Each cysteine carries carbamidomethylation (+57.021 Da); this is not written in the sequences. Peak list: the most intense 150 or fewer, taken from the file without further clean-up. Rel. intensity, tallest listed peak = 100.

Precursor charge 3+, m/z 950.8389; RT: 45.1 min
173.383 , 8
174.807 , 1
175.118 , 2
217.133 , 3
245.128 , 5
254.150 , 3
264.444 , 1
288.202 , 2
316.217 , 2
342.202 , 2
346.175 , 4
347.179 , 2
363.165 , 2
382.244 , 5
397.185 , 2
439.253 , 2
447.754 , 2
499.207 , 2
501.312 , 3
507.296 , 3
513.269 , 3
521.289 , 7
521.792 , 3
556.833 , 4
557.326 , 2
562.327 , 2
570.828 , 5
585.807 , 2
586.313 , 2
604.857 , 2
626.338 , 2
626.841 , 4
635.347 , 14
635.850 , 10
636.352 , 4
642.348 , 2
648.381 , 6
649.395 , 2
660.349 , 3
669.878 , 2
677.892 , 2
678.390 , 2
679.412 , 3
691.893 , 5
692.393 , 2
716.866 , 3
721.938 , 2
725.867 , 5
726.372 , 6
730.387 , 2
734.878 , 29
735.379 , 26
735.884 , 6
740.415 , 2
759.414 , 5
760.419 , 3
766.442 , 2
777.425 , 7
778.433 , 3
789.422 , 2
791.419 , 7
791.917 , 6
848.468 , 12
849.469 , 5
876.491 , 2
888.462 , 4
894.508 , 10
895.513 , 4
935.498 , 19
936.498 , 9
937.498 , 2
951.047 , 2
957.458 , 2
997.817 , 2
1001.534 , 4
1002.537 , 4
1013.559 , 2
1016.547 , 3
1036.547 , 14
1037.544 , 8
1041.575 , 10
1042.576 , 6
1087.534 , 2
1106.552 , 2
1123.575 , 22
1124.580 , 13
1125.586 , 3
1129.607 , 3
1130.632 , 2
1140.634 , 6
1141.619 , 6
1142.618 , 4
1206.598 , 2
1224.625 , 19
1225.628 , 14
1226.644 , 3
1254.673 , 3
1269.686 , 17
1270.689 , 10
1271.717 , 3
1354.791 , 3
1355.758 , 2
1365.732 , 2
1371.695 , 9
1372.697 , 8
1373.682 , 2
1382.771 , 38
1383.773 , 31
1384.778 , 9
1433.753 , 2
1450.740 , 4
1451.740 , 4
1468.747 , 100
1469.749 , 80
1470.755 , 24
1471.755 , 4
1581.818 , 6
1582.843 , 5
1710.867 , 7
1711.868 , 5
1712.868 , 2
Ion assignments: y1 = 175.118; PF-CO internal = 217.133; PF internal = 245.128; b3 = 254.150; y2 = 288.202; VEL internal = 342.202; PFT internal = 346.175; PFT internal+i = 347.179; SQF internal = 363.165; b4 = 382.244; VELP internal = 439.253; b9^2 = 447.754; y4 = 501.312; PSLSQ internal = 513.269; b10^2 = 521.289; b10^2+i = 521.792; b11^2 = 570.828; b12-H2O^2 = 626.338; b12-NH3^2 = 626.841; b12^2 = 635.347; b12^2+i = 635.850; b12^2+2i = 636.352; y5 = 648.381; b7 = 679.412; b13^2 = 691.893; b13^2+i = 692.393; y13-H2O^2 = 725.867; y13-NH3^2 = 726.372; y13^2 = 734.878; y13^2+i = 735.379; y13^2+2i = 735.884; b14^2 = 740.415; y6-H2O = 759.414; y6-H2O+i = 760.419; b8 = 766.442; y6 = 777.425; y6+i = 778.433; y14^2 = 791.419; y14^2+i = 791.917; y7 = 848.468; y7+i = 849.469; b9-H2O = 876.491; b9 = 894.508; b9+i = 895.513; y8 = 935.498; y8+i = 936.498; y8+2i = 937.498; y9 = 1036.547; y9+i = 1037.544; b10 = 1041.575; b10+i = 1042.576; y10-NH3 = 1106.552; y10 = 1123.575; y10+i = 1124.580; y10+2i = 1125.586; b11 = 1140.634; y11-H2O = 1206.598; y11 = 1224.625; y11+i = 1225.628; b12 = 1269.686; b12+i = 1270.689; b13-NH3 = 1365.732; y12 = 1371.695; y12+i = 1372.697; b13 = 1382.771; b13+i = 1383.773; b13+2i = 1384.778; y13-H2O = 1450.740; y13-NH3 = 1451.740; y13 = 1468.747; y13+i = 1469.749; y13+2i = 1470.755; y13+3i = 1471.755; y14 = 1581.818; y15 = 1710.867; y15+i = 1711.868; y15+2i = 1712.868
Sequence: GPVKPSLSQFVELPFTSTSAEFNVLR
Confidence: firm
Modifications: none | Monoisotopic mass: 2849.4963 Da | Mass error: -0.5 ppm | Share of listed intensity explained: 86% | Backbone bonds with an ion: 20 of 25 | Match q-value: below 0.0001 | Precursor neutral mass: 2849.495 Da | Specificity: one end was not made by the enzyme | Stretches of unproven order: G1-V3, P5-L7, N23-V24

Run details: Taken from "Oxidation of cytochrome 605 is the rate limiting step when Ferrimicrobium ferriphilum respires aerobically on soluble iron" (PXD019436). The specimen is from Ferrimicrobium acidiphilum DSM 19497. Experimental condition: strain: DSM 19497; material: cells. The enzyme used for digestion was trypsin. Instrument and fragmentation method: Orbitrap Fusion, HCD.